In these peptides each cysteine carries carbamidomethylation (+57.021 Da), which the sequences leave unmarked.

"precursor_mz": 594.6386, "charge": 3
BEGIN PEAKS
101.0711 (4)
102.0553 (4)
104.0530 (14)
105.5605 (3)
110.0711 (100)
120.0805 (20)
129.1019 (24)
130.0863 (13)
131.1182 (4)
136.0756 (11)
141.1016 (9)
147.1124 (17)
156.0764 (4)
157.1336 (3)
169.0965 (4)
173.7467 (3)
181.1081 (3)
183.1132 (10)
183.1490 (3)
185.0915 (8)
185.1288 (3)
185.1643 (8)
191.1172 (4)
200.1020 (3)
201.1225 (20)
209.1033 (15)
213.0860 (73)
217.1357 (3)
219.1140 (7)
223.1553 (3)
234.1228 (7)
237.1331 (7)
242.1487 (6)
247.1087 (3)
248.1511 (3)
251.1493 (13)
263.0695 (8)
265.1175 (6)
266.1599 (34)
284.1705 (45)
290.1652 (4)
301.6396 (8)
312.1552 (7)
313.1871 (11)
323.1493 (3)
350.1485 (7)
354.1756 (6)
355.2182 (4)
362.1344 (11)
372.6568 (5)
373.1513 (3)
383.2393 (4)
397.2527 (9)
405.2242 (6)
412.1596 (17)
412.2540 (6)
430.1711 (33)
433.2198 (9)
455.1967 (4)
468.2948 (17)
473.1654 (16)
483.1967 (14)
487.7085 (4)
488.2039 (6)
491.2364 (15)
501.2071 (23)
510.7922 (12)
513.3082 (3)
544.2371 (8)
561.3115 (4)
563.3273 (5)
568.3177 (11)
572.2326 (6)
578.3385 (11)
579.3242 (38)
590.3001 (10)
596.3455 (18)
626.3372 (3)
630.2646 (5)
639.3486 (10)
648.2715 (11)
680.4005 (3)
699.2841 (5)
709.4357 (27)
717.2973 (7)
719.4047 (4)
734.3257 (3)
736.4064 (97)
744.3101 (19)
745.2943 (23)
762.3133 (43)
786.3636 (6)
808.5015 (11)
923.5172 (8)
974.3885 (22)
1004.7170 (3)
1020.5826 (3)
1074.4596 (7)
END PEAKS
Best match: EYHAFNPDVIQALHK (0.99)
PTMs: none
Chemical formula: C82H120N22O23
Monoisotopic mass: 1780.8897 Da
Error: +2.4 ppm
Bonds covered: 12 of 14
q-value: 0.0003
Neutral mass: 1780.894 Da
Marked peaks: 147.1124 y1 | 284.1705 y2 | 397.2527 y3 | 468.2948 y4 | 596.3455 y5 | 709.4357 y6 | 355.2182 y6++ | 808.5015 y7 | 923.5172 y8 | 1020.5826 y9 | 510.7922 y9++ | 430.1711 b3 | 501.2071 b4 | 648.2715 b5 | 762.3133 b6 | 974.3885 b8 | 487.7085 b8++ | 129.1019 y1-H2O | 130.0863 y1-NH3 | 266.1599 y2-H2O | 579.3242 y5-NH3 | 290.1652 y5-NH3++ | 736.4064 y13-H2O++ | 412.1596 b3-H2O | 483.1967 b4-H2O | 630.2646 b5-H2O | 744.3101 b6-H2O | 745.2943 b6-NH3 | 372.6568 b6-H2O++ | 373.1513 b6-NH3++ | 102.0553 a1 | 265.1175 a2 | 734.3257 a6 | 157.1336 internal AL-CO | 181.1081 internal HA-CO | 185.0915 internal PD-CO | 185.1288 internal AL | 191.1172 internal AF-CO | 200.1020 internal QA | 209.1033 internal HA | 213.0860 internal PD | 219.1140 internal AF | 223.1553 internal LH-CO | 242.1487 internal IQ | 251.1493 internal LH | 312.1552 internal PDV | 313.1871 internal IQA | 412.2540 internal VIQA | 101.0711 immonium Q | 110.0711 immonium H | 120.0805 immonium F | 136.0756 immonium Y

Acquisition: enzyme=trypsin. Acquisition instrument: Q Exactive. Fragment m/z values are singly charged equivalents where a charge could be assigned, and as recorded otherwise.